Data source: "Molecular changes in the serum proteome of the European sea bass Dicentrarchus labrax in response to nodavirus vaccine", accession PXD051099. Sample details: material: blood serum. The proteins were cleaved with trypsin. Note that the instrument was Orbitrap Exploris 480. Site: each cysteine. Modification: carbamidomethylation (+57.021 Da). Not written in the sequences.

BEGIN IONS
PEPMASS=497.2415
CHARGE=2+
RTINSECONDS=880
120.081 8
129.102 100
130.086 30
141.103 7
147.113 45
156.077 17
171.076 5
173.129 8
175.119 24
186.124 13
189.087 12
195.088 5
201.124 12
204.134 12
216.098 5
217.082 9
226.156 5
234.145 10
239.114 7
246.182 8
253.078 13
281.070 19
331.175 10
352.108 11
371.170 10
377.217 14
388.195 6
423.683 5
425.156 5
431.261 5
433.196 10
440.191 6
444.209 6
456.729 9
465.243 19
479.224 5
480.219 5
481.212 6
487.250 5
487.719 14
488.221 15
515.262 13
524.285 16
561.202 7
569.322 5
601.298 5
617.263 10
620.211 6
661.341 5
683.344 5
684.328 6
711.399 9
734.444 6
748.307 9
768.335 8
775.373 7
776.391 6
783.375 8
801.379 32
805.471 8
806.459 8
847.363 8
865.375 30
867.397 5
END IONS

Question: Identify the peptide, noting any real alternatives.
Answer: KPEM[Oxidation]DMVK
Assignment confidence: 0.98

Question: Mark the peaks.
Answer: 129.102 y1-H2O; 147.113 y1; 801.379 y7-CH4SO; 130.086 y1-NH3; 865.375 y7; 465.243 prec-CH4SO++; 377.217 y3; 617.263 b5; 433.196 y7++; 748.307 b6; 246.182 y2; 847.363 b7; 768.335 y6; 783.375 b7-CH4SO; 620.211 int(PEM[Oxidation]DM); 226.156 b2

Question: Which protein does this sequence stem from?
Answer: PLA2c domain-containing protein (LOC127356989, A0A8C4P078), residues 258 to 265.

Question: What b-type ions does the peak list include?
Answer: b2, b5, b6 and b7.